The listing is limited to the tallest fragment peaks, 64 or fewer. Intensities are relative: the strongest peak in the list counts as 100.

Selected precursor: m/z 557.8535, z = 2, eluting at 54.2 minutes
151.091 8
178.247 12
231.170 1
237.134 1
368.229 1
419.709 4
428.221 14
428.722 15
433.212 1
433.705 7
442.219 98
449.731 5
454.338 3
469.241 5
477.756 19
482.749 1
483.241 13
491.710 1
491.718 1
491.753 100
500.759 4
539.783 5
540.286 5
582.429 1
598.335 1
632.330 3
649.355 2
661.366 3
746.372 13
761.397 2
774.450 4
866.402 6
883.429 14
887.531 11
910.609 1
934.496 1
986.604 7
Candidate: KVLIKSLQW, high, 90%
Formula: C54H91N13O12 | Monoisotopic mass: 1113.6910 Da | Precursor mass error: +1.3 ppm | Matched intensity: 8% | Bonds covered: 6 of 8 | From protein: Developmental pluripotency-associated protein 4 (DPPA4, Q7L190) | Position in protein: 295-303 | Taxon: Homo sapiens
Peak assignments:
151.091 8 ?
178.247 12 ?
231.170 1 ?
237.134 1 ?
368.229 1 ?
419.709 4 ?
428.221 14 ?
428.722 15 ?
433.212 1 ?
433.705 7 ?
442.219 98 ?
449.731 5 ?
454.338 3 b4
469.241 5 ?
477.756 19 ?
482.749 1 ?
483.241 13 ?
491.710 1 ?
491.718 1 ?
491.753 100 ?
500.759 4 ?
539.783 5 ?
540.286 5 ?
582.429 1 b5
598.335 1 ?
632.330 3 ?
649.355 2 ?
661.366 3 y5
746.372 13 ?
761.397 2 ?
774.450 4 y6
866.402 6 ?
883.429 14 ?
887.531 11 y7
910.609 1 b8
934.496 1 ?
986.604 7 y8
Probable co-eluting peptide: RAAFWNHVL, 2+, precursor 557.30. Ions: y2 231.170, y3 368.229, b5 632.330, b6 746.372, b7 883.429

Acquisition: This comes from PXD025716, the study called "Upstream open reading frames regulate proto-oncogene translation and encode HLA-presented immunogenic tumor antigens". Sample organism: Homo sapiens. Sample conditions: material: CD34-enriched hematopoietic progenitor cells from mobilized blood; clinical group: benign (no hematological malignancy); extract: HLA class I peptides (W6/32 immunoaffinity); method: nano-LC-MS/MS, Orbitrap Fusion Lumos, CID, positive. Peptides analyzed as is, no protease digest. The experiment used CID for fragmentation.